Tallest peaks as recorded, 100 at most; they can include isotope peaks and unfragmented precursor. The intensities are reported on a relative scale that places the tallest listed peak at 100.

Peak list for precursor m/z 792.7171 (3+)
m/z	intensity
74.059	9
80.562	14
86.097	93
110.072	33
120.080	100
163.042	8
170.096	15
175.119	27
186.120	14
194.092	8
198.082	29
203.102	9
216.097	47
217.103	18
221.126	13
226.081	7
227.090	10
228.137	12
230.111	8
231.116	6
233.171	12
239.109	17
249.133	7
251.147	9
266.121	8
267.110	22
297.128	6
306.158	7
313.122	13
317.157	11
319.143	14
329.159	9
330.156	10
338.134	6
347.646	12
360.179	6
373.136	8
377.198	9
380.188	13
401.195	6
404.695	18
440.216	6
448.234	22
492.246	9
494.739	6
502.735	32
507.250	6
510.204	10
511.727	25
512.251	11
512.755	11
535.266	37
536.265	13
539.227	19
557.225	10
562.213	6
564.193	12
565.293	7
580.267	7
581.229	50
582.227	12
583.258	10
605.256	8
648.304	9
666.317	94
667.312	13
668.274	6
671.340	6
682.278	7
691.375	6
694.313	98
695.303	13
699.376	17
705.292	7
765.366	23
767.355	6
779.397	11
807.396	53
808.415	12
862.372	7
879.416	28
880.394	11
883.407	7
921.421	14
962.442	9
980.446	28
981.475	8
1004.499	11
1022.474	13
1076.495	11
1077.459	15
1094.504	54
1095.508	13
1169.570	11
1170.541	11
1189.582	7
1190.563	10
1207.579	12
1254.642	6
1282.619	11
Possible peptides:
1. HEENALINTFLNTNVMSAAMR, 99%
Calculated mass: 2375.1362 Da | Explained intensity: 71% | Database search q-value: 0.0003 | Protein: LOW QUALITY PROTEIN: chromatin modification-related protein eaf-1 (LOC102655712, A0A7M7MPQ5) | Location: 1070-1090 | Protein's organism: Apis mellifera | Measured neutral mass: 2375.129 Da
Labelled peaks: {"175.119": "y1", "306.158": "y2", "377.198": "y3", "448.234": "y4", "535.266": "y5", "666.317": "y6", "765.366": "y7", "879.416": "y8", "440.216": "y8++", "980.446": "y9", "1094.504": "y10", "1207.579": "y11", "267.110": "b2", "510.204": "b4", "581.229": "b5", "694.313": "b6", "807.396": "b7", "921.421": "b8", "1022.474": "b9", "511.727": "b9++", "1169.570": "b10", "1282.619": "b11", "360.179": "y3-NH3", "648.304": "y6-H2O", "862.372": "y8-NH3", "962.442": "y9-H2O", "1076.495": "y10-H2O", "1077.459": "y10-NH3", "539.227": "y10-NH3++", "1189.582": "y11-H2O", "1190.563": "y11-NH3", "564.193": "b5-NH3", "1004.499": "b9-H2O", "502.735": "b9-H2O++", "239.109": "a2", "779.397": "a7", "1254.642": "a11", "216.097": "int. NT", "228.137": "int. IN", "230.111": "int. SAA", "231.116": "int. VM", "373.136": "int. EEN", "74.059": "T immonium", "86.097": "L/I immonium", "110.072": "H immonium", "120.080": "F immonium", "217.103": "int. NT 13C", "536.265": "y5 13C", "582.227": "b5 13C", "667.312": "y6 13C", "1095.508": "y10 13C"}

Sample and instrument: Taxon: Apis mellifera. Experimental condition: material: sperm; time: adult male, 2-3 weeks after emergence; method: MudPIT, strong cation exchange then C18, Agilent QTOF. Digestion protease: trypsin.